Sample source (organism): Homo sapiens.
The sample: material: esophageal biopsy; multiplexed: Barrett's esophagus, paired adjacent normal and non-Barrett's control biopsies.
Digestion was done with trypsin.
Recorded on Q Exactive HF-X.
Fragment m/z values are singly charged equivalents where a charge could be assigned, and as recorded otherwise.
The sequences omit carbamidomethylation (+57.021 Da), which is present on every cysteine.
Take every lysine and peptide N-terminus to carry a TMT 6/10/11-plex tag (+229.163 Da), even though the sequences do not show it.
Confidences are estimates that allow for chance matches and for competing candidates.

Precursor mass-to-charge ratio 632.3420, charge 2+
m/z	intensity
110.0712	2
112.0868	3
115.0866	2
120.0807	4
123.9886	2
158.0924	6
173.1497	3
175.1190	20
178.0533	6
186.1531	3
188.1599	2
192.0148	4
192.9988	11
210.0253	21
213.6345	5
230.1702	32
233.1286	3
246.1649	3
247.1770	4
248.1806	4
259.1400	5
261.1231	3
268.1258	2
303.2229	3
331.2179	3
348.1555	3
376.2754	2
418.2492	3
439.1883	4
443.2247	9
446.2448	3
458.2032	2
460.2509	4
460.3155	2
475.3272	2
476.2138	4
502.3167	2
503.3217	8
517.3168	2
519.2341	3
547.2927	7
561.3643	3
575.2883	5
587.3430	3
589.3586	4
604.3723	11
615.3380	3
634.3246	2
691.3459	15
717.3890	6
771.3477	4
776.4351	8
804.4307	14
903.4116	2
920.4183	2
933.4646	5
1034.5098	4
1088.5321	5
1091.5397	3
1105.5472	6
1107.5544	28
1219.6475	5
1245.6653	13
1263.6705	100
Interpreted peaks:
175.1190	y1 +R
460.2509	y4 +PST
717.3890	y7 +SGL
933.4646	y9 +SE
331.2179	b1 +T
418.2492	b2 +S
547.2927	b3 +E
634.3246	b4 +S
691.3459	b5 +G
804.4307	b6 +L
158.0924	y1-NH3
259.1400	y2-NH3
443.2247	y4-NH3
303.2229	a1
776.4351	a6
1263.6705	precursor
112.0868	imm R-NH3
230.1702	cleaved tag
Peptide call: TSESGLPSTR (confidence 99%)
Molecular formula: C49[13C]4H91N14[15N]O20
Theoretical neutral mass: 1262.6669 Da
Taxon: Homo sapiens